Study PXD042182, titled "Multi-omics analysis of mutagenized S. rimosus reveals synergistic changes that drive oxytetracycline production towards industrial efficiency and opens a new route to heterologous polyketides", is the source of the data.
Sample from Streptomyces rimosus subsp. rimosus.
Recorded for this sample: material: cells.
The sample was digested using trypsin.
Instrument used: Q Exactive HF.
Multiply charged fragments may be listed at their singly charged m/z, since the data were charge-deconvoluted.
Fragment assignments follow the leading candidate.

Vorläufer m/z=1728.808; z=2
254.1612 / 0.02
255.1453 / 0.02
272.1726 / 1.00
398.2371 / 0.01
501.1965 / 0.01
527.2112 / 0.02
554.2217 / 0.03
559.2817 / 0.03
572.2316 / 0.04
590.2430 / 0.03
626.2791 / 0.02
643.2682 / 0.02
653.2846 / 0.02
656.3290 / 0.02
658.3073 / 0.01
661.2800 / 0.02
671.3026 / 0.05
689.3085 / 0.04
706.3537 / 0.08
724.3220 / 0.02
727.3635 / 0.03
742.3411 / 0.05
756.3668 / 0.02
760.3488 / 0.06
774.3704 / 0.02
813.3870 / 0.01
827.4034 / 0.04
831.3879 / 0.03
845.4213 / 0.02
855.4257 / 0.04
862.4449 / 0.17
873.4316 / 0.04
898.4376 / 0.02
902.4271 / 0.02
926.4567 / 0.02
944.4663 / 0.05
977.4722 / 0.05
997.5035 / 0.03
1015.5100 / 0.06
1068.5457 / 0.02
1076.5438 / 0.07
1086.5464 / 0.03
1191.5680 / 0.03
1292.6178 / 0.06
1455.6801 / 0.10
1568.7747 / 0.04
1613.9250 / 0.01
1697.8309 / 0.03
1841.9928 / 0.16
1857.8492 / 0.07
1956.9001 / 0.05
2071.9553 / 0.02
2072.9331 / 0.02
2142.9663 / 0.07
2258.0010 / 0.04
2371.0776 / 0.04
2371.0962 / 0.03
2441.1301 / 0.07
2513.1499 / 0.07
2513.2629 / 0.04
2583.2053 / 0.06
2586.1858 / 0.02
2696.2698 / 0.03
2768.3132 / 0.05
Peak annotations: 254.1612 y2-18, 255.1453 y2-17, 272.1726 y2, 501.1965 b6-18, 559.2817 y5, 572.2316 b7-18, 590.2430 b7, 671.3026 b8-18, 689.3085 b8, 706.3537 y6, 742.3411 b9-18, 760.3488 b9, 845.4213 y8-17, 855.4257 b10-18, 862.4449 y8, 873.4316 b10, 926.4567 b11-18, 944.4663 b11, 977.4722 y9, 997.5035 b12-18, 1015.5100 b12, 1068.5457 b13-18, 1076.5438 y10, 1086.5464 b13, 1191.5680 y11, 1292.6178 y12, 1455.6801 y13, 1568.7747 y14, 1857.8492 y16, 1956.9001 y17, 2071.9553 y18, 2142.9663 y19, 2258.0010 y20, 2371.0776 y21, 2513.1499 y23, 2768.3132 y26
Candidates, best first:
  GGSDTTAVALAAALDADVC(cam)EIYTDVDGVFTADPR [confident]
Mods: carbamidomethylation on C19
Theoretical neutral mass: 3455.6039 Da
Backbone bonds with an ion: 22 of 33
Neutral mass: 3455.601 Da